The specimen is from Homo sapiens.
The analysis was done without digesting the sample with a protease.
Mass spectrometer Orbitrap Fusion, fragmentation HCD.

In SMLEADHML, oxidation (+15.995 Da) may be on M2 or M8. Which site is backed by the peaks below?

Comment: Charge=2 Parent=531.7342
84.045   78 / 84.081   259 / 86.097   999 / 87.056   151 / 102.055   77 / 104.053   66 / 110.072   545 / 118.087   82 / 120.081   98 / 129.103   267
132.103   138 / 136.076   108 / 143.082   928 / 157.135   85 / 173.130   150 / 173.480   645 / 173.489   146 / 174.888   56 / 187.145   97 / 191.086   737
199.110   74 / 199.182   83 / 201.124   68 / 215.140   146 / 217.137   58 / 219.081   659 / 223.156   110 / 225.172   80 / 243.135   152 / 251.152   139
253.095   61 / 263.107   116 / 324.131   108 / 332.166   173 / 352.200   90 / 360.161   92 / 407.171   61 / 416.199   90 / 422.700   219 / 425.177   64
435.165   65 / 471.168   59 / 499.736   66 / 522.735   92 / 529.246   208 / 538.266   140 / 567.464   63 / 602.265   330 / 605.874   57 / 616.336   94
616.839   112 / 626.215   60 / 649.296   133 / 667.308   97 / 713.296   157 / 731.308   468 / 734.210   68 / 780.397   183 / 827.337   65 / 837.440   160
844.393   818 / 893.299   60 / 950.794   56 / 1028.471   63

Localized to M8: SMLEADHM(+15.99)L. When tested against b2 at 219.081, y6 at 731.308 and y7 at 844.393, the placement at M8 holds and the placement at M2 does not.

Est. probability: 99%
Annotation:
imm E-H2O: 84.045
imm L/I: 86.097
imm E: 102.055
imm M: 104.053
imm H: 110.072
y1: 132.103
a2: 191.086
y2-CH4SO: 215.140
b2: 219.081
int(LE): 243.135
int(DH): 253.095
int(ADH): 324.131
b3: 332.166
y3-CH4SO: 352.200
y3: 416.199
y7 2+: 422.700
int(ADHM(+15.99)): 471.168
parent-CH4SO 2+: 499.736
parent-H2O 2+: 522.735
y5-CH4SO: 538.266
y5: 602.265
y6-CH4SO: 667.308
y6-H2O: 713.296
y6: 731.308
y7-CH4SO: 780.397
y7: 844.393